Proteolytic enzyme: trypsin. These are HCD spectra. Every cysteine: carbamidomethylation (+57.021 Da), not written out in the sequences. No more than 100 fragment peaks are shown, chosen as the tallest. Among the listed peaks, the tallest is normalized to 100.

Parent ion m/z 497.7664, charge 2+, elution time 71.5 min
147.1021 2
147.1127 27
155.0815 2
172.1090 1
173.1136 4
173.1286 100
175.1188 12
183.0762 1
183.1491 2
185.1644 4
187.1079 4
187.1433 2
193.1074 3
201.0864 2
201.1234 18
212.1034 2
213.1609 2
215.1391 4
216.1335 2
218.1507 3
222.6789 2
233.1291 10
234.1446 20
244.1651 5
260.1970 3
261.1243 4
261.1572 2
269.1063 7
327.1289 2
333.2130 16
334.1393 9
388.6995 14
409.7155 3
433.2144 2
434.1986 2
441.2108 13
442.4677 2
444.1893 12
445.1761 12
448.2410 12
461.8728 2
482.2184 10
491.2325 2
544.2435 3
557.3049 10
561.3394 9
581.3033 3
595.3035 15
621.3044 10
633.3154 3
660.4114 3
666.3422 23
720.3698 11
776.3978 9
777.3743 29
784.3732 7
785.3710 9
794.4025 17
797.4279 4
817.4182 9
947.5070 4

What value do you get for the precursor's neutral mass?
Taking the proton mass 1.00728 off the m/z and then multiplying by 2 gives 993.518 Da.

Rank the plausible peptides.
  SIQAFDVSK - 0.99

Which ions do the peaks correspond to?
147.1127 (y1); 173.1286 (a2); 187.1079 (int(VS)); 201.1234 (b2); 216.1335 (y2-H2O); 234.1446 (y2); 333.2130 (y3); 334.1393 (int(AFD)); 388.6995 (y7-H2O^2); 448.2410 (y4); 595.3035 (y5); 666.3422 (y6); 776.3978 (y7-H2O); 777.3743 (y7-NH3); 794.4025 (y7)

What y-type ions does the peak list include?
y1, y2, y3, y4, y5, y6 and y7.

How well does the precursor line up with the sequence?
Expected m/z 497.7638; deviation +5.2 ppm.

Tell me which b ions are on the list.
b2.